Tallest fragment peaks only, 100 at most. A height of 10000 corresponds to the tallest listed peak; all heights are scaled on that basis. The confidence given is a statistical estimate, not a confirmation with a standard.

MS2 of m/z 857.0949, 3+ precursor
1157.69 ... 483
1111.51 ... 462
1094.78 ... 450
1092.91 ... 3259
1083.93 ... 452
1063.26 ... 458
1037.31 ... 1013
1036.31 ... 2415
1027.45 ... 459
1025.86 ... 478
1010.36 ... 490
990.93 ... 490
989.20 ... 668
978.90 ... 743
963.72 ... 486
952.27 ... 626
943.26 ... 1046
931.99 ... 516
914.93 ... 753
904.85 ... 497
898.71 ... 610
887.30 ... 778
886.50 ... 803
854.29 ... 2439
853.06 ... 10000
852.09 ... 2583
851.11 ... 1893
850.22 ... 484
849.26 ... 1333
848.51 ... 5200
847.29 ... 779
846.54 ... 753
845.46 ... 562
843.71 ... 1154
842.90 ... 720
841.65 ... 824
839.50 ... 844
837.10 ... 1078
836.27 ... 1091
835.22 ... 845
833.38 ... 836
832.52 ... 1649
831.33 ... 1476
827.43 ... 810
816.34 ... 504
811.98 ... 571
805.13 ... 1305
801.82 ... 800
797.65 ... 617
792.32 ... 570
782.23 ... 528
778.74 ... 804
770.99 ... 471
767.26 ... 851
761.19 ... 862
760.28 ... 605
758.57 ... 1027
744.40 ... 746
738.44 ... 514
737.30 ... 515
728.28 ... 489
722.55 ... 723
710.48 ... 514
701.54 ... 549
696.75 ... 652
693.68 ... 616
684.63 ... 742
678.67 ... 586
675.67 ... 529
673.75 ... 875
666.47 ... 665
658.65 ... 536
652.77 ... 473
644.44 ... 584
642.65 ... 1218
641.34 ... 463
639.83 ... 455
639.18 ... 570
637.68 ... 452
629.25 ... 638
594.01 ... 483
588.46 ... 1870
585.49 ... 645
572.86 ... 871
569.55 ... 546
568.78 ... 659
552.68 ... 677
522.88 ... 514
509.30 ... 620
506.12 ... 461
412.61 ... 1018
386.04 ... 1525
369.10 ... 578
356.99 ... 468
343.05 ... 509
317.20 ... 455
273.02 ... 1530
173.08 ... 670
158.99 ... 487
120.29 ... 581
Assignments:
m/z 158.99: b1
m/z 273.02: b2
m/z 317.20: y3
m/z 386.04: b3
m/z 588.46: y6
m/z 701.54: y7
m/z 758.57: y8
m/z 886.50: y18^2
m/z 943.26: y19^2
m/z 1036.31: y21^2
m/z 1092.91: y22^2
Hits:
- (carb)-DNLLDAIAHGDGDKDFAGLATVAAR - 85%
Modified residues: carbamylation on the N-terminus | Formula: C109H173N33O39 | Precursor error: +2.3 ppm | Intensity explained: 16% | Bonds covered: 10 of 24 | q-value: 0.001 | Neutral mass: 2568.263 Da

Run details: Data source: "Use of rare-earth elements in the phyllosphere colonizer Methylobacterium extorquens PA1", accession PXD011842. Source species: Methylorubrum extorquens PA1. Conditions of this sample: strain: PA1; material: bacterial cells; setting: in planta (Arabidopsis thaliana phyllosphere). Cleavage enzyme: trypsin. For these measurements the instrument was Orbitrap Fusion and fragmentation was done by HCD. Fragments were measured at unit resolution, so match them within 0.5 m/z.